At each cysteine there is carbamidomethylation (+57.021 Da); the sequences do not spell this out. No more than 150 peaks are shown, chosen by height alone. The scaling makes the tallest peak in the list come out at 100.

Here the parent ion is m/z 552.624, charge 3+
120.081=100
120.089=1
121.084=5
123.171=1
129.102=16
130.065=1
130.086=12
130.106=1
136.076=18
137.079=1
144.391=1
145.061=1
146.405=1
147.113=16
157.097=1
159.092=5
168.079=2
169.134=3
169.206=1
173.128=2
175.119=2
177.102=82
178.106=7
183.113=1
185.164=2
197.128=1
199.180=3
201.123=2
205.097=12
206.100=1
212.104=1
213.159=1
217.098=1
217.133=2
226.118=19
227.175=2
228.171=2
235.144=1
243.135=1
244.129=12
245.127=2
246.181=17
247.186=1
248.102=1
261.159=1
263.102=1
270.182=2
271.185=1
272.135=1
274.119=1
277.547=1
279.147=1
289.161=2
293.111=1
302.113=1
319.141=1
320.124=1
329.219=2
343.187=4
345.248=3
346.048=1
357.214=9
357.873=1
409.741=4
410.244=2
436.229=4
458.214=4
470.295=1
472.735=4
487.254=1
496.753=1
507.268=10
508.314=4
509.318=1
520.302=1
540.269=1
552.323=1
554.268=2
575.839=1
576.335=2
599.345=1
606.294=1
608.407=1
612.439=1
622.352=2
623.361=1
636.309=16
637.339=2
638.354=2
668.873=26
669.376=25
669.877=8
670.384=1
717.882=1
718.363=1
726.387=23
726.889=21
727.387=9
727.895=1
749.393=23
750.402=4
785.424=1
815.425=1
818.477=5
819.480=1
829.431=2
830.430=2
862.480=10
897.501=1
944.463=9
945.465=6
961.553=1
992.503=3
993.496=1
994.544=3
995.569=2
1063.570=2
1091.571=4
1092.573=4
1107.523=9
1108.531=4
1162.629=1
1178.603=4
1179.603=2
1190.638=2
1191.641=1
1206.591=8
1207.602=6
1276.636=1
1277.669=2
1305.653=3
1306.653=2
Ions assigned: 147.113: y1+, 246.181: y2+, 345.248: y3+, 173.128: y3++, 508.314: y4+, 897.501: y7+, 575.839: y9++, 668.873: y10++, 726.387: y11++, 205.097: b2+, 320.124: b3+, 129.102: y1-H2O+, 130.086: y1-NH3+, 228.171: y2-H2O+, 717.882: y11-NH3++, 302.113: b3-H2O+, 177.102: a2+, 217.133: internal-PF-CO, 243.135: internal-IE, 245.127: internal-PF, 261.159: internal-FI, 263.102: internal-FD, 293.111: internal-EY, 343.187: internal-WR, 458.214: internal-DWR, 487.254: internal-PFIE, 120.081: F immonium, 136.076: Y immonium, 159.092: W immonium, 121.084: F immonium isotope, 130.106: y1-H2O+ isotope, 137.079: Y immonium isotope, 178.106: a2+ isotope, 206.100: b2+ isotope, 247.186: y2+ isotope, 509.318: y4+ isotope, 576.335: y9++ isotope, 669.376: y10++ isotope, 669.877: y10++ 2nd isotope, 670.384: y10++ 3rd isotope, 726.889: y11++ isotope, 727.387: y11++ 2nd isotope, 727.895: y11++ 3rd isotope
Peptide: GFDWRPFIEYVVK (0.99)
Mods: none; Chemical formula: C82H114N18O19; Intensity explained: 62%; Bonds covered: 8 of 12; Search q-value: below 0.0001; Source protein: Nicotinamide N-methyltransferase (NEMVEDRAFT_v1g209258, A7SAG4); Species: Nematostella vectensis; Neutral mass: 1654.850 Da

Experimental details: The sample was obtained from Nematostella vectensis. Protein digestion was performed with trypsin. The instrument in this experiment was Q Exactive; ions were fragmented by HCD.